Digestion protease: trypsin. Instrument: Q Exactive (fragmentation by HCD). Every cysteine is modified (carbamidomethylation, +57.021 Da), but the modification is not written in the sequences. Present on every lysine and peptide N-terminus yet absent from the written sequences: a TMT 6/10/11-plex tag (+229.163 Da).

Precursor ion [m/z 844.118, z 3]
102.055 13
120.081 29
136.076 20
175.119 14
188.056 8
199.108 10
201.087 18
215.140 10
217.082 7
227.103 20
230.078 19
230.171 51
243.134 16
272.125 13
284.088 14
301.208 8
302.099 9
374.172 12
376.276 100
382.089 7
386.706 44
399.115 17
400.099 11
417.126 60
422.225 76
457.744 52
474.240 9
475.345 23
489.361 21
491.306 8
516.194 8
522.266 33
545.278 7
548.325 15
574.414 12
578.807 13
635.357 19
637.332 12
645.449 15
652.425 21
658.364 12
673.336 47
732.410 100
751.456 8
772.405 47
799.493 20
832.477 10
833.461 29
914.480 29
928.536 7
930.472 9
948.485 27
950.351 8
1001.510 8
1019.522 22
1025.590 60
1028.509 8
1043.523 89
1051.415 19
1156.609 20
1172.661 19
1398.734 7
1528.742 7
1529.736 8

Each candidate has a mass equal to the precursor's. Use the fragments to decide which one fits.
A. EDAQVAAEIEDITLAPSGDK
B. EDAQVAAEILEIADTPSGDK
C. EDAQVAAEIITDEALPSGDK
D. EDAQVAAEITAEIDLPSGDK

Result: B, EDAQVAAEILEIADTPSGDK.

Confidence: 0.99
Assignments:
ion	m/z
y1	376.28
y2	491.31
y3	548.33
y4	635.36
y5	732.41
y6	833.46
y7	948.49
y8	1019.52
b2	474.24
b3	545.28
b4	673.34
b5	772.41
b7	914.48
b8	1043.52
b9	1156.61
b11	1398.73
y7-18	930.47
y8-18	1001.51
int. AAE	272.13
immonium E	102.06
tag ion	230.17